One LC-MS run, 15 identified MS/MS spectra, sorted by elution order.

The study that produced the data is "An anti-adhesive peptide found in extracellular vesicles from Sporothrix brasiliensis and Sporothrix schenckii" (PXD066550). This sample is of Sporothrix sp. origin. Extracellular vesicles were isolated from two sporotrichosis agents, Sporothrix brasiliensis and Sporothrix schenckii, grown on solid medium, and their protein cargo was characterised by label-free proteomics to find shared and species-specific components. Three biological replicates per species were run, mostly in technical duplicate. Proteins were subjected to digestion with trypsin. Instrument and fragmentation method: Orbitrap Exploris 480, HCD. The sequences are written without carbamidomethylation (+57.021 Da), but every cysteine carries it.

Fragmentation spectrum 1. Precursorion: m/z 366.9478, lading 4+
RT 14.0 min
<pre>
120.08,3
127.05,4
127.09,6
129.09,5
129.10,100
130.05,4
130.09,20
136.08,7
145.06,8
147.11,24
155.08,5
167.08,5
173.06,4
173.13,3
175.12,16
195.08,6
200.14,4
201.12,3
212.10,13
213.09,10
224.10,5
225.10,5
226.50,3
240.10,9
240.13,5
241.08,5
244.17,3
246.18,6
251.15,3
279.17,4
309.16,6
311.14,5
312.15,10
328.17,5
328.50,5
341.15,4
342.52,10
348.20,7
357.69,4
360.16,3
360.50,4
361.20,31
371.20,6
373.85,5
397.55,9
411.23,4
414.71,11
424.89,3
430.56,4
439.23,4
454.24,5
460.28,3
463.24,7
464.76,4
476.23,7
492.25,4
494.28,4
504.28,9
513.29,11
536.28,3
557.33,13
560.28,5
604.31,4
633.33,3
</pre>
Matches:
1) [Gln->pyro-Glu]-QEAKPNEKPDVVK (confidence 0.99)
Theoretical neutral mass: 1463.7620 Da; Measured neutral mass: 1463.762 Da
Explained peaks: 129.10 y1-H2O; 147.11 y1; 130.09 y1-NH3; 557.33 y5; 513.29 y9^2; 213.09 a2; 342.52 y9^3; 504.28 y9-H2O^2; 246.18 y2; 241.08 b2; 279.17 y5^2; 464.76 y8^2; 341.15 int. PNE; 411.23 int. PDVV; 460.28 y4; 173.13 y3^2

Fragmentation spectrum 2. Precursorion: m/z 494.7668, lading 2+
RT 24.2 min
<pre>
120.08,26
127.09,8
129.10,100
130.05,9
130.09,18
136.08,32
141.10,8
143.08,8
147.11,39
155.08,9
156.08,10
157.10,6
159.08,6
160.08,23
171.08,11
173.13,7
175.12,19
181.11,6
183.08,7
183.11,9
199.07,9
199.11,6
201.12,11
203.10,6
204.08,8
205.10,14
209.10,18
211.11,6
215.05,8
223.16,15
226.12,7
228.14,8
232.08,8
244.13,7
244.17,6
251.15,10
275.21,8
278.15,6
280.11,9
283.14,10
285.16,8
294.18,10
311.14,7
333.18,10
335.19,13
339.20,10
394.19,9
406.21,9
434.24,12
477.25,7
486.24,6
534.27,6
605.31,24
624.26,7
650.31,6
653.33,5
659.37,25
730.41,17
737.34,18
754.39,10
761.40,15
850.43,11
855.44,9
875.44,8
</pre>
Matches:
1) LNGVAQGAMK (confidence 0.99)
Theoretical neutral mass: 987.5172 Da; Measured neutral mass: 987.519 Da
Explained peaks: 129.10 y1-H2O; 147.11 y1; 605.31 y6; 130.09 y1-NH3; 761.40 y8; 406.21 y4; 875.44 y9; 228.14 b2; 285.16 b3; 211.11 b2-NH3; 534.27 y5; 278.15 y2

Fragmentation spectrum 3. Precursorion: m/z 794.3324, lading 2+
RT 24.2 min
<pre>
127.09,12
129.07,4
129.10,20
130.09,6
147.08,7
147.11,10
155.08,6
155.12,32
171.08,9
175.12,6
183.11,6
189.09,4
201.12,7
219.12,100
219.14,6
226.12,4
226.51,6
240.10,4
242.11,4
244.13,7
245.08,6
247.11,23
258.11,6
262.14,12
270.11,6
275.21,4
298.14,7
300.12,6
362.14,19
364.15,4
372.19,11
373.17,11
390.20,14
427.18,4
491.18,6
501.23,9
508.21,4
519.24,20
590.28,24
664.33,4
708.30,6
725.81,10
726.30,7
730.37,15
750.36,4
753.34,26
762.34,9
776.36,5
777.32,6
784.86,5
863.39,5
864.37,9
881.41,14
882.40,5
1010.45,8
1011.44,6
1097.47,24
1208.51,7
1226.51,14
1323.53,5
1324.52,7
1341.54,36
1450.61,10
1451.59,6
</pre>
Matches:
1) M[Oxidation]VDESEQYAEQDK (confidence 0.99)
Theoretical neutral mass: 1586.6406 Da; Measured neutral mass: 1586.650 Da
Explained peaks: 219.12 a2; 1341.54 y11; 753.34 y6; 1097.47 y9; 590.28 y5; 247.11 b2; 129.10 y1-H2O; 519.24 y4; 362.14 b3; 1226.51 y10; 390.20 y3; 881.41 y7; 262.14 y2; 372.19 y3-H2O; 373.17 y3-NH3; 147.11 y1; 501.23 y4-H2O; 864.37 y7-NH3; 1010.45 y8; 244.13 y2-H2O; 298.14 b3-CH4SO; 1208.51 y10-H2O; 1324.52 y11-NH3; 183.11 b2-CH4SO; 245.08 int. DE; 258.11 int. EQ; 130.09 y1-NH3; 491.18 b4; 1323.53 y11-H2O; 863.39 y7-H2O; 364.15 int. YAE; 427.18 b4-CH4SO; 240.10 int. EQ-H2O

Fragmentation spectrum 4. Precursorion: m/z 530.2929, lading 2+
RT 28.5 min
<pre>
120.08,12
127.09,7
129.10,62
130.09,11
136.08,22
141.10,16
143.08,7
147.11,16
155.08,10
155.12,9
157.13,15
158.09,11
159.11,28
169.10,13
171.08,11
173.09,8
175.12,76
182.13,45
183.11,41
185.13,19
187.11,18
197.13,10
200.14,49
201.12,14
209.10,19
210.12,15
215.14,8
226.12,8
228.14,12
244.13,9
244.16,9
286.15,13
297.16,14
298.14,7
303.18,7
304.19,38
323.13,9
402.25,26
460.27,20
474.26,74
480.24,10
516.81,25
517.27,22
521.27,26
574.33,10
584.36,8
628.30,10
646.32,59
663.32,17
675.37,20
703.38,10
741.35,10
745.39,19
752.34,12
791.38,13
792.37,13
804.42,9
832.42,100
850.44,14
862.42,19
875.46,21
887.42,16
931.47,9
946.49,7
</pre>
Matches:
1) LAAETSIAQR (confidence 0.99)
Theoretical neutral mass: 1058.5720 Da; Measured neutral mass: 1058.571 Da
Explained peaks: 175.12 y1; 875.46 y8; 675.37 y6; 185.13 b2; 157.13 a2; 286.15 y2-NH3; 158.09 y1-NH3; 574.33 y5; 804.42 y7; 303.18 y2; 946.49 y9

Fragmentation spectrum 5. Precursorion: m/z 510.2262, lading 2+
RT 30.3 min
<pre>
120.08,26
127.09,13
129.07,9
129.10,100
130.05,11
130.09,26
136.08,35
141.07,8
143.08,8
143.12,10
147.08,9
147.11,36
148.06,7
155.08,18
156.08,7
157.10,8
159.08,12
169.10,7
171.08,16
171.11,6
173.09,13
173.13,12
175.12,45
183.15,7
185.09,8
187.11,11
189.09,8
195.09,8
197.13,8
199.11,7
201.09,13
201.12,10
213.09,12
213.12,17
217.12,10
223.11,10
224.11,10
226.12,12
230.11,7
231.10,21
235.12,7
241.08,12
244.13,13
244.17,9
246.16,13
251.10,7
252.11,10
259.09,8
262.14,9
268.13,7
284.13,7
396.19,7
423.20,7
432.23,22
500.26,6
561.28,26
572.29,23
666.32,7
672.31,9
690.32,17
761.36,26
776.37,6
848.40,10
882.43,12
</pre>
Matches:
1) EEAEEWAR (confidence 0.99)
Theoretical neutral mass: 1018.4356 Da; Measured neutral mass: 1018.438 Da
Explained peaks: 175.12 y1; 561.28 y4; 761.36 y6; 432.23 y3; 231.10 a2; 690.32 y5; 246.16 y2; 241.08 b2-H2O; 672.31 y5-H2O; 259.09 b2

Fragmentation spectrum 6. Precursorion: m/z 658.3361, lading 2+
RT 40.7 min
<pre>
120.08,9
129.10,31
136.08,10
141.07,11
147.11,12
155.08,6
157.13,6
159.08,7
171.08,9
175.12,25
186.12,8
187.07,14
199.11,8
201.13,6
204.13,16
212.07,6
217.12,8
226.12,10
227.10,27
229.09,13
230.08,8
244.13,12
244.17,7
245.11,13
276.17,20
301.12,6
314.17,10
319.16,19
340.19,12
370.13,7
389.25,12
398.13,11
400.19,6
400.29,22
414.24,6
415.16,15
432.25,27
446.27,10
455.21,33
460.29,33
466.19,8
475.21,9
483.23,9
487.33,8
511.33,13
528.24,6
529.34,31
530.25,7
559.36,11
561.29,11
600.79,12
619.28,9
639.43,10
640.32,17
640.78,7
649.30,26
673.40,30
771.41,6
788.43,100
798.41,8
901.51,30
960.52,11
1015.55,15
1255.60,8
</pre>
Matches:
1) ADNNIDNVAITR (confidence 0.99)
Theoretical neutral mass: 1314.6528 Da; Measured neutral mass: 1314.658 Da
Explained peaks: 788.43 y7; 460.29 y4; 673.40 y6; 901.51 y8; 175.12 y1; 276.17 y2; 415.16 b4; 1015.55 y9; 187.07 b2; 389.25 y3; 559.36 y5; 398.13 b4-NH3; 159.08 a2; 301.12 b3; 771.41 y7-NH3; 528.24 b5

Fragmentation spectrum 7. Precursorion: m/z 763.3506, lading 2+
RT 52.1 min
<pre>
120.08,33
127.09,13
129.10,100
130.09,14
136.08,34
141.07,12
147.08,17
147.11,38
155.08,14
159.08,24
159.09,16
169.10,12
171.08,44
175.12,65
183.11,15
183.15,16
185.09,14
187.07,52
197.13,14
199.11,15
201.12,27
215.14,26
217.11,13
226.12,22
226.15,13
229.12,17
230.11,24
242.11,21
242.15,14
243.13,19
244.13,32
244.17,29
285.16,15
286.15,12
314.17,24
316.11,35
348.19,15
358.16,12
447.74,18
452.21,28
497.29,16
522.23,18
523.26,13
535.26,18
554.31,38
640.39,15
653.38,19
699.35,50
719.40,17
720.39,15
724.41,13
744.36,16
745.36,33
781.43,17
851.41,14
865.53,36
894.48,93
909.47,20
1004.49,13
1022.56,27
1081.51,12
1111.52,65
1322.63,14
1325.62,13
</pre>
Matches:
1) GEEVPYVNDNAYR (confidence 0.99)
Theoretical neutral mass: 1524.6845 Da; Measured neutral mass: 1524.687 Da
Explained peaks: 175.12 y1; 1111.52 y9; 187.07 b2; 316.11 b3; 136.08 Y immonium; 159.08 a2; 523.26 y4

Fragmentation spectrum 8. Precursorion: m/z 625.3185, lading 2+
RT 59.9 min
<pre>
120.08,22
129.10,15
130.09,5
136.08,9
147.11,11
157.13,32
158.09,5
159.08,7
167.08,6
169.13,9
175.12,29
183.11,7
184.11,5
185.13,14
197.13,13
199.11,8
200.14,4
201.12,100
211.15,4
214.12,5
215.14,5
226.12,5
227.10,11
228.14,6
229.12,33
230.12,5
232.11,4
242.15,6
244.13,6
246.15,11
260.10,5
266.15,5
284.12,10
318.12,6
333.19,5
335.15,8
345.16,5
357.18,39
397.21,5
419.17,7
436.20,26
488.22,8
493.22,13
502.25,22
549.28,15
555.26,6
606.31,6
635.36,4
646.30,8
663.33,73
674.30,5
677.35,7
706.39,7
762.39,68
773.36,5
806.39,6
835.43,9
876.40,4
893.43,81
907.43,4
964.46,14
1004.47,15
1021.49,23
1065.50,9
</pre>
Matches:
1) ALTGTEAICWK (confidence 0.90)
Theoretical neutral mass: 1248.6173 Da; Measured neutral mass: 1248.622 Da
Explained peaks: 157.13 a2; 129.10 y1-H2O; 185.13 b2; 964.46 y8; 493.22 y3; 147.11 y1; 1065.50 y9; 677.35 y5; 806.39 y6; 606.31 y4; 130.09 y1-NH3; 333.19 y2; 907.43 y7
Further peaks fit a co-eluting peptide: DLQMVNITCR (2+, m/z 625.30): 175.12 y1; 229.12 b2; 335.15 y2; 357.18 b3; 436.20 y3; 488.22 b4; 549.28 y4; 663.33 y5; 762.39 y6; 893.43 y7; 1021.49 y8

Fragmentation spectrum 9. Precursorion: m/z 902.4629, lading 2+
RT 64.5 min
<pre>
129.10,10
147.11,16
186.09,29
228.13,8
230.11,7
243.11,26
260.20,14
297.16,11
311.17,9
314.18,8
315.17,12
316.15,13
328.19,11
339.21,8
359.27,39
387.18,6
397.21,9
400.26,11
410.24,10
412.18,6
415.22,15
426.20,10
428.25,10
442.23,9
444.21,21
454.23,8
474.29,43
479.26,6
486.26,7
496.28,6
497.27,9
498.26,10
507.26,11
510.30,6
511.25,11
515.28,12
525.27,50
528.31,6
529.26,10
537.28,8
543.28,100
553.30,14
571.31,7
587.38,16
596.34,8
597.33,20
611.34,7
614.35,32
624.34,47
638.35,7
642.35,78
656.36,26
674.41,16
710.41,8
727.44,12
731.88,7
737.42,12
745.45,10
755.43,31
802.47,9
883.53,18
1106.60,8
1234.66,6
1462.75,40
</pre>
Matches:
1) NAGVPMQTQQVIFSQR (confidence 0.90)
Theoretical neutral mass: 1802.9098 Da; Measured neutral mass: 1802.911 Da
Explained peaks: 1462.75 y12; 186.09 b2; 243.11 b3; 537.28 y4; 1106.60 y9; 731.88 y12^2; 1234.66 y10

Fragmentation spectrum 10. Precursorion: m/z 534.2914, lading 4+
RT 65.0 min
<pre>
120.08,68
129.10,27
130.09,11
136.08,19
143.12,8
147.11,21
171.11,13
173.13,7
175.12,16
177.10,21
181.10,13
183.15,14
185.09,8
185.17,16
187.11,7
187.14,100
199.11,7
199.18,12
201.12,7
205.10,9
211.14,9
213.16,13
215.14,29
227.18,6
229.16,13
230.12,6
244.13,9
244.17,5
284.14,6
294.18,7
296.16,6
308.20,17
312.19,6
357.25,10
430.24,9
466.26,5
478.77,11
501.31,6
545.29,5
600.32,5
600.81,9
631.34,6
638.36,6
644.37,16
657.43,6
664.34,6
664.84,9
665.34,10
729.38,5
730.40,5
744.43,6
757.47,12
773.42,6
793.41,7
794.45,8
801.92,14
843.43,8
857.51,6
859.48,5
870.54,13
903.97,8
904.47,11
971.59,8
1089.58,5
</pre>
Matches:
1) TIIGFGSLQQGTHGVHGSPLK (confidence 0.99)
Theoretical neutral mass: 2133.1331 Da; Measured neutral mass: 2133.136 Da
Explained peaks: 187.14 a2; 120.08 F immonium; 215.14 b2; 129.10 y1-H2O; 147.11 y1; 177.10 int. GF-CO; 183.15 int. PL-CO; 801.92 y16^2; 171.11 int. IG; 199.18 int. II-CO; 904.47 y18^2 M+1; 130.09 y1-NH3; 665.34 y13-NH3^2 M+1; 357.25 y3; 600.81 y12-NH3^2; 205.10 int. GF; 664.84 y13-NH3^2; 211.14 int. PL; 185.09 int. SP; 794.45 y8; 143.12 int. IG-CO; 903.97 y18^2; 201.12 int. SL; 173.13 int. SL-CO; 793.41 y16-NH3^2; 664.34 y13-H2O^2; 773.42 y15^2; 638.36 y6; 227.18 int. II; 501.31 y5; 545.29 y11^2; 466.26 y9^2; 600.32 y12-H2O^2; 1089.58 y11

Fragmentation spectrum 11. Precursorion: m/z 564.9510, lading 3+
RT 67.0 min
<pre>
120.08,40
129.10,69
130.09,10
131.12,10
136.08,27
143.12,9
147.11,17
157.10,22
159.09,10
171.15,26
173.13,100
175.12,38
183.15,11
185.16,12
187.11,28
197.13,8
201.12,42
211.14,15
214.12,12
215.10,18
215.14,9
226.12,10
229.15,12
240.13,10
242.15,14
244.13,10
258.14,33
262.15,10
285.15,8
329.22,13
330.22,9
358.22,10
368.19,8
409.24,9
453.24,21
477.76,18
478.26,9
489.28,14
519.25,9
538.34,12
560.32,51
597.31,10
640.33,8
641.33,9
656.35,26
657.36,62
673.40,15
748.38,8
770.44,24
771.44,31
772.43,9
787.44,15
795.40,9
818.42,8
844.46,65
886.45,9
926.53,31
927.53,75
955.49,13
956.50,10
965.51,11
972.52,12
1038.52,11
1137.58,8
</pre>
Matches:
1) DGIVDVEFDDDKVVK (confidence 0.90)
Theoretical neutral mass: 1691.8254 Da; Measured neutral mass: 1691.831 Da
Explained peaks: 173.13 y3^2; 129.10 y1-H2O; 120.08 F immonium; 258.14 a3; 147.11 y1; 229.15 y2-NH3; 965.51 y8; 597.31 y10^2; 130.09 y1-NH3; 818.42 y7

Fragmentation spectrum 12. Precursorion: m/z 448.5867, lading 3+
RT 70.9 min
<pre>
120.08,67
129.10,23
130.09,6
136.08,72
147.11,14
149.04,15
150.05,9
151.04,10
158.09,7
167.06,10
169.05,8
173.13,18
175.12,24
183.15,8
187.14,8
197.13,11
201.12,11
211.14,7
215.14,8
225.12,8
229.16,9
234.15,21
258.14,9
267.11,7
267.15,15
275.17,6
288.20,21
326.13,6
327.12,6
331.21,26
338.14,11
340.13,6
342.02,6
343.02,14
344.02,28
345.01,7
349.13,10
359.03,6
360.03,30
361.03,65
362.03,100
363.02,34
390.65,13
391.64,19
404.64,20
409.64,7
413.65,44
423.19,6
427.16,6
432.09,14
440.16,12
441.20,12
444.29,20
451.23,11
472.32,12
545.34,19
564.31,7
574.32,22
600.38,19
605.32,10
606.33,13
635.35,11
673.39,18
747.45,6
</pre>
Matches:
1) ELESIVVGEIQK (confidence 0.90)
Theoretical neutral mass: 1342.7344 Da; Measured neutral mass: 1342.738 Da
Explained peaks: 129.10 y1-H2O; 574.32 y5; 673.39 y6; 147.11 y1; 441.20 b4-H2O; 258.14 y2-NH3; 215.14 a2; 225.12 b2-H2O; 130.09 y1-NH3; 275.17 y2

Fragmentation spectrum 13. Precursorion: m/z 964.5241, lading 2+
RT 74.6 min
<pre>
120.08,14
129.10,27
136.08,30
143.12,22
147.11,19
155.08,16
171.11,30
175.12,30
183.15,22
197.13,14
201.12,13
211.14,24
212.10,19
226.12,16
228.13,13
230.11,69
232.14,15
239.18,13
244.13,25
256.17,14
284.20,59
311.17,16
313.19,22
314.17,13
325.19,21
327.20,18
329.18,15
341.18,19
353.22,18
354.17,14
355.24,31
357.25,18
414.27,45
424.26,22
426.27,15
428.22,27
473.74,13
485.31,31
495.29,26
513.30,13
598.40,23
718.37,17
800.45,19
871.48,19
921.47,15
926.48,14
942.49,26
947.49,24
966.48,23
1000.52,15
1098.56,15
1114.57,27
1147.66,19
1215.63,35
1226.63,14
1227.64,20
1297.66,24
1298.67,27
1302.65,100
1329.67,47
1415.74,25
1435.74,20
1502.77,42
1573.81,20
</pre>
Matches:
1) AVIAASISTNEASDLAGPIK (confidence 0.99)
Theoretical neutral mass: 1927.0262 Da; Measured neutral mass: 1927.034 Da
Explained peaks: 1302.65 y13; 230.11 int. AAS; 284.20 b3; 414.27 y4; 1502.77 y15; 1215.63 b13; 485.31 y5; 355.24 b4; 171.11 b2; 129.10 y1-H2O; 1114.57 y11; 495.29 b6-H2O; 1415.74 y14; 211.14 int. PI; 598.40 y6; 143.12 a2; 183.15 int. PI-CO; 1573.81 y16; 871.48 y9; 147.11 y1; 800.45 y8; 212.10 int. AAS-H2O; 357.25 y3; 226.12 int. AGP; 155.08 int. GP; 426.27 b5; 1000.52 y10; 256.17 int. IAA; 513.30 b6; 201.12 int. SI

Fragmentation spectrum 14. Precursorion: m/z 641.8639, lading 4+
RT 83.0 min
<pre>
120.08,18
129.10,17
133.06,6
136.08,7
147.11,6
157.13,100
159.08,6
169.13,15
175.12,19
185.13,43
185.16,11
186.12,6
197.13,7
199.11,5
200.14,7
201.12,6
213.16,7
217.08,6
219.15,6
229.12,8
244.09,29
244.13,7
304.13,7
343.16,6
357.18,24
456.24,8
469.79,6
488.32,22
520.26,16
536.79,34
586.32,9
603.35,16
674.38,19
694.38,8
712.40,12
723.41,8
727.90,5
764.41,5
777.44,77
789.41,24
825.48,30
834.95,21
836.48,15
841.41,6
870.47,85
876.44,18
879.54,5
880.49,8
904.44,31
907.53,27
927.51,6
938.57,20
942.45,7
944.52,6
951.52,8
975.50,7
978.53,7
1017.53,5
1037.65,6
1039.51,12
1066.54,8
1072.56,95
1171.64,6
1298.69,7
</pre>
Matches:
1) ASAGKPVTLLVLDQVPVSEDEKLR (confidence 0.90)
Theoretical neutral mass: 2563.4221 Da; Measured neutral mass: 2563.426 Da
Explained peaks: 1072.56 y9; 536.79 y9^2; 825.48 b9; 789.41 y6; 357.18 int. LDQ; 938.57 b10; 175.12 y1; 876.44 y7; 712.40 b8; 586.32 y10^2; 694.38 b8-H2O; 456.24 int. VLDQ; 975.50 y8; 200.14 y3-NH3^2; 159.08 b2; 1171.64 y10; 469.79 b10^2; 343.16 int. DQV; 1037.65 b11; 944.52 b19-NH3^2; 764.41 y13^2

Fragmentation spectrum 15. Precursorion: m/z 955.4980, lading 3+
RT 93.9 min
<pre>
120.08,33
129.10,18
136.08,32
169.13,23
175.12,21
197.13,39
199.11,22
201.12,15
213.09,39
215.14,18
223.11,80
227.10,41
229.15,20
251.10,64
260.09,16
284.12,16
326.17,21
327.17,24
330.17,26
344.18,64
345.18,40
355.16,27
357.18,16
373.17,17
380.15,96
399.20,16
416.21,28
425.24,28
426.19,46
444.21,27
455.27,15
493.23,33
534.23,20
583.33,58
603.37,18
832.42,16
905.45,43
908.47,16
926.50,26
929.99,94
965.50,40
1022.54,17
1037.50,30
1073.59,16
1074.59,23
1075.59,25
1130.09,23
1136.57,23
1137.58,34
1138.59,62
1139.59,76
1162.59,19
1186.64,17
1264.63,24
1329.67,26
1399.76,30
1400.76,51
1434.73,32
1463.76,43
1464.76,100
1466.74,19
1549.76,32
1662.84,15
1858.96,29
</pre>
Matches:
1) SYEILSELAPVIDGLQVEQEANYRK (confidence 0.99)
Theoretical neutral mass: 2863.4604 Da; Measured neutral mass: 2863.472 Da
Explained peaks: 380.15 b3; 929.99 y16^2; 223.11 a2; 251.10 b2; 965.50 y17^2; 493.23 b4; 136.08 Y immonium; 1549.76 y13; 1434.73 y12; 1037.50 y8; 1858.96 y16; 425.24 int. PVID; 330.17 int. LSE; 1264.63 y10; 1130.09 y20^2; 1136.57 y9; 129.10 y1-H2O; 1186.64 y21^2; 357.18 int. QVE; 908.47 y7; 1662.84 y14